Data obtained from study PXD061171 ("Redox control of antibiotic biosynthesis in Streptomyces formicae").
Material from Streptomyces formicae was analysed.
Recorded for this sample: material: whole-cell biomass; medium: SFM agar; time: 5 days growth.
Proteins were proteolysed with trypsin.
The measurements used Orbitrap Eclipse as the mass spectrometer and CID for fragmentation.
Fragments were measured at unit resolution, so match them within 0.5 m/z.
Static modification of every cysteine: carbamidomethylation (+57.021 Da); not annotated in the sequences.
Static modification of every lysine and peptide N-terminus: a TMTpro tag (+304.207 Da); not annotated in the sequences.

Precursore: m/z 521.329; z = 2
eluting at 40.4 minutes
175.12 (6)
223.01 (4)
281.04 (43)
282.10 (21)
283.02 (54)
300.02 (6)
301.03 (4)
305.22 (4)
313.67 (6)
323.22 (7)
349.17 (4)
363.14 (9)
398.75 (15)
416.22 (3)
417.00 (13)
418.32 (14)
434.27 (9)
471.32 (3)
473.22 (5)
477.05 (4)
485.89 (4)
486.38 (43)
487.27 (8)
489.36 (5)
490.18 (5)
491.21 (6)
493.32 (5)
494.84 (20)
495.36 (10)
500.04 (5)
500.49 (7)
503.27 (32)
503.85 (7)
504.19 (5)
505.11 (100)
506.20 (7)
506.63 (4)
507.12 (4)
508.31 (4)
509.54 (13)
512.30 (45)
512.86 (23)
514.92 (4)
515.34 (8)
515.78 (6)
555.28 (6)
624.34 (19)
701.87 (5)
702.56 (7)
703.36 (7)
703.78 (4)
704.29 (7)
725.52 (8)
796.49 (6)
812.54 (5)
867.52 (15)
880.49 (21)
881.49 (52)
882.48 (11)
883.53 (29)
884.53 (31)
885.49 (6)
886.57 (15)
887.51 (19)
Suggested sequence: LHAVAAR
Match confidence: 50%
Lower-ranked matches: IHAVAAR, probability 50%
Leucine and isoleucine cannot be told apart here.
Precursor neutral mass: 1040.643 Da
Peak assignments (first sequence): y1 at 175.12, y4 at 416.22, y6 at 624.34, b1 at 418.32, b2 at 555.28, b4 at 725.52, b5 at 796.49, b5^2 at 398.75, b6 at 867.52, b6^2 at 434.27, precursor-18^2 at 512.30